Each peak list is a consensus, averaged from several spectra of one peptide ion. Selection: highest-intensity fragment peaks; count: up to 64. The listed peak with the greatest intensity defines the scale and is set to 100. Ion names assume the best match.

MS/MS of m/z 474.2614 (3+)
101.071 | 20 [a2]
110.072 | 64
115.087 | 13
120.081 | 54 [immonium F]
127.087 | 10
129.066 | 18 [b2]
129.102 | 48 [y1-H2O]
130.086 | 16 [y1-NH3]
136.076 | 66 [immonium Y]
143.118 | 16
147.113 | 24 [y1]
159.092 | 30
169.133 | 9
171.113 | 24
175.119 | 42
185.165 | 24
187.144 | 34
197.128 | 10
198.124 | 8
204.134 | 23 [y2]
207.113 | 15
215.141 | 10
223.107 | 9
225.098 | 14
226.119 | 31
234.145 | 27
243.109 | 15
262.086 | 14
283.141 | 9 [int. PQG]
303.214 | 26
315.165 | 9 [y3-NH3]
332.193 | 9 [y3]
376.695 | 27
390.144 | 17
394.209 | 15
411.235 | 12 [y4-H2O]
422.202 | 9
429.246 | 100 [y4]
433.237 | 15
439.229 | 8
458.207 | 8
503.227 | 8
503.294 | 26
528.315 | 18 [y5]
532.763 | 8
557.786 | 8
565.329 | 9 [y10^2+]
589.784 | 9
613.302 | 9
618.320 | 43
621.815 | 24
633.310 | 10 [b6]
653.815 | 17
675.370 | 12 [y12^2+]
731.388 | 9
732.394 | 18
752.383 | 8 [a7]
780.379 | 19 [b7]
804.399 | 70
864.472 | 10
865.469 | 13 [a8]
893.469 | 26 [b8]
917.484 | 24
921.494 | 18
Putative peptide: AGYARNFLVPQGK, probability 0.99
Monoisotopic mass: 1419.7623 Da; Explained intensity: 38%; Bonds covered: 10 of 12; Protein match: Large ribosomal subunit protein bL9 (rplI, P0A7R1); Position in protein: 23-35; Species: Escherichia coli

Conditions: Taxon: Escherichia coli. Tandem mass spectra were obtained by HCD.